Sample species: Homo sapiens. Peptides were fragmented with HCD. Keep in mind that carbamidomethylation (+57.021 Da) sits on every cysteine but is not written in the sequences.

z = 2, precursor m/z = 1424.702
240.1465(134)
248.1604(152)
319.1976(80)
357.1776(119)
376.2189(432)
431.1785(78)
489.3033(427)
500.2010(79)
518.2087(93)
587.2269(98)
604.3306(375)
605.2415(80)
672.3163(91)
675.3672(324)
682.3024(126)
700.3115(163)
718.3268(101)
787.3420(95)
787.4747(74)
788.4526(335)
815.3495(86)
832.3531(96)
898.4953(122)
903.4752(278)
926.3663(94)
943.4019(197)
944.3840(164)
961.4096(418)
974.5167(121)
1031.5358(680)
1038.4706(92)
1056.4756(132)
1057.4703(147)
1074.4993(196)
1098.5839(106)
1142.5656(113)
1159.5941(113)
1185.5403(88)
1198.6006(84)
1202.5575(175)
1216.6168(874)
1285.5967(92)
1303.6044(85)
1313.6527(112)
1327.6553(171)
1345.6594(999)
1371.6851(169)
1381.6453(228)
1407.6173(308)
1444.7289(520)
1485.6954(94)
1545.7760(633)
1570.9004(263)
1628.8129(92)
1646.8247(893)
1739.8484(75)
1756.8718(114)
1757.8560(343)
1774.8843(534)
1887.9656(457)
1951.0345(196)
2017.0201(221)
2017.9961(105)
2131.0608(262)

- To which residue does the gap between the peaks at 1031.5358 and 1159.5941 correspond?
  The spacing of 128.0583 matches glutamine (Q), whose residue mass is 128.0586.

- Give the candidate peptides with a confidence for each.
  SSLN(+0.98)DSLNELQTTVEGQGADLADLGATK (prob. 0.90)

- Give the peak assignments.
  y2 248.1604, y3 319.1976, internal LNE 357.1776, y4 376.2189, internal SLN(+0.98)D 431.1785, y5 489.3033, b5-18 500.2010, b5 518.2087, b6-18 587.2269, y6 604.3306, b6 605.2415, y7 675.3672, b7-18 700.3115, b7 718.3268, y8 788.4526, b8-17 815.3495, y9 903.4752, b9-18 943.4019, b9-17 944.3840, b9 961.4096, y10 974.5167, y11 1031.5358, b10-18 1056.4756, b10-17 1057.4703, b10 1074.4993, y12-17 1142.5656, y12 1159.5941, y13-18 1198.6006, b11 1202.5575, y13 1216.6168, b12-18 1285.5967, b12 1303.6044, y14-18 1327.6553, y14 1345.6594, y15 1444.7289, b14-18 1485.6954, y16 1545.7760, y17-18 1628.8129, y17 1646.8247, y18-18 1756.8718, y18-17 1757.8560, y18 1774.8843, y19 1887.9656, y20 2017.0201, y21 2131.0608